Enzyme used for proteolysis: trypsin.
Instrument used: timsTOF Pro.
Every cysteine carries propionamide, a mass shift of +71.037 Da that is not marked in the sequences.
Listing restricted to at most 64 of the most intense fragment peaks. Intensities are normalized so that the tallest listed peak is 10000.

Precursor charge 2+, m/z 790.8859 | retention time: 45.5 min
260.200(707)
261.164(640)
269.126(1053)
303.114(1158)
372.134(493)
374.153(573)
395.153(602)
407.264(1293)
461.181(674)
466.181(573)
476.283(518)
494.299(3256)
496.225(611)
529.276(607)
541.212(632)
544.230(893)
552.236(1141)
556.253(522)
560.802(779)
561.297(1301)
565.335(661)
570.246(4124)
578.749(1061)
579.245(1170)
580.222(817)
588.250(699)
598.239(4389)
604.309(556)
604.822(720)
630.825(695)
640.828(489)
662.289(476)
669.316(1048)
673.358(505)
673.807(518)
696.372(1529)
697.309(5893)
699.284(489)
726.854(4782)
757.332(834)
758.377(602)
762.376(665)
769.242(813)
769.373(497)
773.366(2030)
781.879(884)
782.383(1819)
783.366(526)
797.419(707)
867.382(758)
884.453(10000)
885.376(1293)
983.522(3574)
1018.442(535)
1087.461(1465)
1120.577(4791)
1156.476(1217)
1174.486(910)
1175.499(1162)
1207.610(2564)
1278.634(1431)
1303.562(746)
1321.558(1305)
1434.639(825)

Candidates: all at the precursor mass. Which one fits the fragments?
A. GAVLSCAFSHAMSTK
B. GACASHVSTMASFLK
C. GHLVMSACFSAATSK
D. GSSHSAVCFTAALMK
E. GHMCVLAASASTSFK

Result: B, GACASHVSTMASFLK. Compare the matched b and y ions: 3 for A, 26 for B, 2 for C, 2 for D and 3 for E.

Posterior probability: 99%
Fragment ions:
* 260.200 = y2
* 303.114 = b3
* 374.153 = b4
* 407.264 = y3
* 461.181 = b5
* 476.283 = y4-H2O
* 494.299 = y4
* 544.230 = b11++
* 560.802 = y10++
* 565.335 = y5
* 570.246 = a6
* 578.749 = b12-H2O++
* 580.222 = b6-H2O
* 598.239 = b6
* 604.309 = y11++
* 630.825 = y12-H2O++
* 669.316 = a7
* 696.372 = y6
* 697.309 = b7
* 726.854 = y13++
* 762.376 = y14++
* 781.879 = parent-H2O++
* 782.383 = parent-NH3++
* 797.419 = y7
* 867.382 = b9-H2O
* 884.453 = y8
* 885.376 = b9
* 983.522 = y9
* 1087.461 = b11
* 1120.577 = y10
* 1156.476 = b12-H2O
* 1174.486 = b12
* 1175.499 = b12 isotope
* 1207.610 = y11
* 1278.634 = y12
* 1303.562 = b13-H2O
* 1321.558 = b13
* 1434.639 = b14